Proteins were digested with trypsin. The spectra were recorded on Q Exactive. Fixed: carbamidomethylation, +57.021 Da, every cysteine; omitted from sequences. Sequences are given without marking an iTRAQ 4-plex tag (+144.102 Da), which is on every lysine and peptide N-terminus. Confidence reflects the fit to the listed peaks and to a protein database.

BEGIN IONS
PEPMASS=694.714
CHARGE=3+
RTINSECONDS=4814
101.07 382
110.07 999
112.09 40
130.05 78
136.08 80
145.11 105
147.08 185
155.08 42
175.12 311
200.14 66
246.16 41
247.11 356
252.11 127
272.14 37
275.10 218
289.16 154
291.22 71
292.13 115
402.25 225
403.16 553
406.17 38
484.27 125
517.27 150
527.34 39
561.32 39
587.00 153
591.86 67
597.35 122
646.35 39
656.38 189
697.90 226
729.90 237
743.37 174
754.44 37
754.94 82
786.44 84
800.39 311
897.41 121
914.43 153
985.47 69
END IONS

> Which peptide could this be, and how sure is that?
{"TTHLIAKEEM[Oxidation]IHNLQ": 0.99}

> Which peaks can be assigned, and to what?
110.07 immonium H | 101.07 immonium Q | 729.90 b10++ | 656.38 b9++ | 147.08 y1 | 484.27 b3 | 597.35 b4 | 145.11 whole tag | 786.44 b11++ | 130.05 y1-NH3 | 591.86 b8++ | 246.16 b1 | 527.34 b7++

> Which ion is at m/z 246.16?
m/z 246.16 is identified as b1, representing the first residue (T), charge 1+.